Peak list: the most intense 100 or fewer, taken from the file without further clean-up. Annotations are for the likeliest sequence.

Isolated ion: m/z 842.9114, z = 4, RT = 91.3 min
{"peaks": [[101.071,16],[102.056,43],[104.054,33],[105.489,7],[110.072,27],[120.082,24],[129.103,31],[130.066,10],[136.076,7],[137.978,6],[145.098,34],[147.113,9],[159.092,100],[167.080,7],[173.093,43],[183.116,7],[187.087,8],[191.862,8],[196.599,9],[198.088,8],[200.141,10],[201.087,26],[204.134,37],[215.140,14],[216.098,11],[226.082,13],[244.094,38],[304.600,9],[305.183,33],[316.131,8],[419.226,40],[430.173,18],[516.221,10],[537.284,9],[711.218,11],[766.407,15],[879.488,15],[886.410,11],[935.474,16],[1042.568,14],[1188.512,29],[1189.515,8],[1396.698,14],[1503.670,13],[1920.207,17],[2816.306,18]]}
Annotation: 147.11 -> y1 +K, 204.13 -> y2 +G, 305.18 -> y3 +T, 419.23 -> y4 +N, 766.41 -> y7 +SFL, 879.49 -> y8 +I, 1042.57 -> y9 +Y, 173.09 -> b2 +TA, 1188.51 -> b10, 129.10 -> y1-H2O, 145.10 -> a2, 198.09 -> int. SQ-H2O, 201.09 -> int. AE, 215.14 -> int. LT, 216.10 -> int. SQ, 226.08 -> int. EN-H2O, 244.09 -> int. EN, 316.13 -> int. WE, 430.17 -> int. WEN, 516.22 -> int. SQHY, 101.07 -> Q immonium, 102.06 -> E immonium, 104.05 -> M immonium, 110.07 -> H immonium, 120.08 -> F immonium, 136.08 -> Y immonium, 159.09 -> W immonium, 1189.52 -> b10 isotope
Plausible peptides: {"TAWENLTENELAEMQTLSQHYISFLNTGK": "90%"}
Molecular formula: C148H226N38O50S
Calculated mass: 3367.6031 Da
Explained intensity: 79%
Bonds covered: 9 of 28
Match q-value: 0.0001
Source protein: M18 family aminopeptidase (HMPREF9195_00291, A0AA87NTB6)
Measured neutral mass: 3367.616 Da
Residues whose order the peaks leave open: T1-A2, W3-E10, L11-H20, S23-L25

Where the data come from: Cell pellets lysed in SDS/DTT with heating and sonication, FASP digestion with trypsin, desalted; nanoLC on a 50 cm C18 column with a 90 min gradient; Q Exactive data-dependent top-10 HCD. Sample details: material: cell pellet. Proteolysis: trypsin. The instrument used was Q Exactive.